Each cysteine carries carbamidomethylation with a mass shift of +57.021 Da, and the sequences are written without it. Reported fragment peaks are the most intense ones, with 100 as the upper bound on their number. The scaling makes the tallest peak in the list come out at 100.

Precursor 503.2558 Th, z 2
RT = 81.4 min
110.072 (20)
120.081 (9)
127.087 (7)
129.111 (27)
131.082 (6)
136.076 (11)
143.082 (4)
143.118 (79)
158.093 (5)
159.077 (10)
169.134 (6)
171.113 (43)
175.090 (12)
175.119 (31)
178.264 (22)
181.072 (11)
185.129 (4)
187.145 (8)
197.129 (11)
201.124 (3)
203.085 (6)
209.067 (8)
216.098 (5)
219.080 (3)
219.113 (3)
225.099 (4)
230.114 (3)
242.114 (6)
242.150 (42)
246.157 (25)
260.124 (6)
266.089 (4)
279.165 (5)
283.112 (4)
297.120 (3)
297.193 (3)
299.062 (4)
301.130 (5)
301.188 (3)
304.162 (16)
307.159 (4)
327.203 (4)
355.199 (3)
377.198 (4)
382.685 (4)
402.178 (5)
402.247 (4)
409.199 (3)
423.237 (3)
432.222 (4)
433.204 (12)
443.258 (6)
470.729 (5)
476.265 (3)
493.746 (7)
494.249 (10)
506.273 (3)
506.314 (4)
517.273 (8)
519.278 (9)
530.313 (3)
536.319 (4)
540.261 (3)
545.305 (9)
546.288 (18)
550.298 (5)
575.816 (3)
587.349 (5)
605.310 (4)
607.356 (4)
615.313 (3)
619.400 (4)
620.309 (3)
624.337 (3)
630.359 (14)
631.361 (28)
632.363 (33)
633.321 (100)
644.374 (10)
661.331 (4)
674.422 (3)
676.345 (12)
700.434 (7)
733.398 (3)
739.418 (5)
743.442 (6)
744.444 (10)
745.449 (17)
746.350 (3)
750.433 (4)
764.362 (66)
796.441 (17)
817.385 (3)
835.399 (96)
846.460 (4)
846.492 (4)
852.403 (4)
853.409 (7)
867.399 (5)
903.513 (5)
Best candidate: GLAMSLEER - 50%; or GLAMSIEER - 50%
These differ only by I and L, which have the same mass.
Observed mass: 1004.497 Da
Labelled peaks for the first candidate:
633.321,y5
835.399,y7
143.118,a2
764.362,y6
171.113,b2
242.150,b3
175.119,y1
546.288,y4
304.162,y2
175.090,internal AM-CO
433.204,y3
494.249,p-H2O^2
203.085,internal AM
158.093,y1-NH3
382.685,y6^2
185.129,internal LA
746.350,y6-H2O
409.199,y7-H2O^2
615.313,y5-H2O
817.385,y7-H2O
219.080,internal MS
201.124,internal SL
Likely interfering peptide: TGTIIDNIR, charge 2, m/z 501.78; its peaks: b2 159.077, b3 260.124, y3 402.247, y4 517.273, y5 630.359, y6 743.442

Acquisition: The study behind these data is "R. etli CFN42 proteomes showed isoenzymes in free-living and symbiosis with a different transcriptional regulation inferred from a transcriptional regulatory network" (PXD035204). The sample was prepared from Rhizobium etli CFN 42. Sample details: strain: CFN42; material: free-living cells; setting: free-living culture; time: 6 h growth; medium: minimal medium with ammonium chloride and succinate. Digest: trypsin. Instrument: LTQ; fragmentation: HCD.